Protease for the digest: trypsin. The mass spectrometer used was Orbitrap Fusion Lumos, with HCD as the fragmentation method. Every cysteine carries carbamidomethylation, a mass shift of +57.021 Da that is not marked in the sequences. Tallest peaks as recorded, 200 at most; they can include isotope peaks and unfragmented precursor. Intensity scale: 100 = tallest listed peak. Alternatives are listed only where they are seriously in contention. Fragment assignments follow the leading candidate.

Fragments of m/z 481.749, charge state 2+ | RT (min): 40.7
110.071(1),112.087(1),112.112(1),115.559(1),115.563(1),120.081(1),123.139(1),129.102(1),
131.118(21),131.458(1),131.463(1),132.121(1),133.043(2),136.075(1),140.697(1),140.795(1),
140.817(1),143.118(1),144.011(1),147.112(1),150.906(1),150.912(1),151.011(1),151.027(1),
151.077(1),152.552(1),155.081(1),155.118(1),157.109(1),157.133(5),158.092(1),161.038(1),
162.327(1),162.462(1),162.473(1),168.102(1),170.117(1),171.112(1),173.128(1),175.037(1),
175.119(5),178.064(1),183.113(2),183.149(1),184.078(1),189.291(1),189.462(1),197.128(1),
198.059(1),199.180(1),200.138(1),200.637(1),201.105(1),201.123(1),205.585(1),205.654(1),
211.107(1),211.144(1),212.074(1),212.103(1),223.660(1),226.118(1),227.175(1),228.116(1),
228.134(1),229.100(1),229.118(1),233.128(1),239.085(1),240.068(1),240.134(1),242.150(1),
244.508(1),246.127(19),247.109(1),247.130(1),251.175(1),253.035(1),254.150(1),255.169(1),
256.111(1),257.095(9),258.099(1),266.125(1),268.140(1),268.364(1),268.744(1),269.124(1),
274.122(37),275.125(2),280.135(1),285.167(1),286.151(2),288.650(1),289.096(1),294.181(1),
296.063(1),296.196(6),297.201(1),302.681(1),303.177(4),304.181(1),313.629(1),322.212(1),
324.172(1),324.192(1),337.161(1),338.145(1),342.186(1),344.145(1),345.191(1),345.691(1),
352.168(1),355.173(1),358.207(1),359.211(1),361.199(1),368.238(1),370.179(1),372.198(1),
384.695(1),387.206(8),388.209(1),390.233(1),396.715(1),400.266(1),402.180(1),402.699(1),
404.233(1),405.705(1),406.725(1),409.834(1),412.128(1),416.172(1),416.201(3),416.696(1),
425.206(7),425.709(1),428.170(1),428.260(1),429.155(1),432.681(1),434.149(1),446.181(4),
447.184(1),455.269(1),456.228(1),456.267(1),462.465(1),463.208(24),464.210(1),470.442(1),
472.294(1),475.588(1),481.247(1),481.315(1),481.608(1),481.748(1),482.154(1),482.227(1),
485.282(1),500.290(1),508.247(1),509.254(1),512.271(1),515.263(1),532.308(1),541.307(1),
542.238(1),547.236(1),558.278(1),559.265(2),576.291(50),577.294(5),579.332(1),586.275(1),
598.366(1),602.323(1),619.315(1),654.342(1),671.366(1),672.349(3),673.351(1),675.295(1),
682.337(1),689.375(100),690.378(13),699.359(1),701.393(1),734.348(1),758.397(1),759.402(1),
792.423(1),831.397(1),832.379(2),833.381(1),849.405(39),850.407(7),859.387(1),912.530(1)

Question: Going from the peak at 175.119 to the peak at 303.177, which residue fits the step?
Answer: gap=128.058; residue=glutamine (Q); residue mass=128.059

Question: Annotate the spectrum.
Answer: 175.119 y1; 303.177 y2; 463.208 y3; 576.291 y4; 288.650 y4++; 689.375 y5; 345.191 y5++; 849.405 y6; 425.206 y6++; 274.122 b2; 387.206 b3; 500.290 b4; 157.109 y1-H2O; 158.092 y1-NH3; 285.167 y2-H2O; 286.151 y2-NH3; 446.181 y3-NH3; 558.278 y4-H2O; 559.265 y4-NH3; 280.135 y4-NH3++; 672.349 y5-NH3; 832.379 y6-NH3; 416.696 y6-NH3++; 256.111 b2-H2O; 246.127 a2; 359.211 a3; 472.294 a4; 481.748 parent++; 199.180 internal LL-CO; 227.175 internal LL; 289.096 internal CQ; 402.180 internal LCQ; 515.263 internal LLCQ; 547.236 internal CLLC; 112.087 immonium R-NH3; 133.043 immonium C(cam); 247.130 a2 13C; 275.125 b2 13C; 304.181 y2 13C; 345.691 y5++ 13C; 388.209 b3 13C; 425.709 y6++ 13C; 447.184 y3-NH3 13C; 464.210 y3 13C; 577.294 y4 13C; 673.351 y5-NH3 13C; 690.378 y5 13C; 833.381 y6-NH3 13C; 850.407 y6 13C

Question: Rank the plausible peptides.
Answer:
  LCLLCQR (prob. 0.99)

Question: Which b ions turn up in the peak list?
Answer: b2, b3 and b4.

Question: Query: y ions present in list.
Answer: y1, y2, y3, y4, y5 and y6.

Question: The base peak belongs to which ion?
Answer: Ion y5 is the peak at m/z 689.375: the last 5 residues (LLCQR), charge 1+.

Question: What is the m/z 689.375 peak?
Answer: The m/z 689.375 peak is y5, meaning the last 5 residues (LLCQR), charge 1+.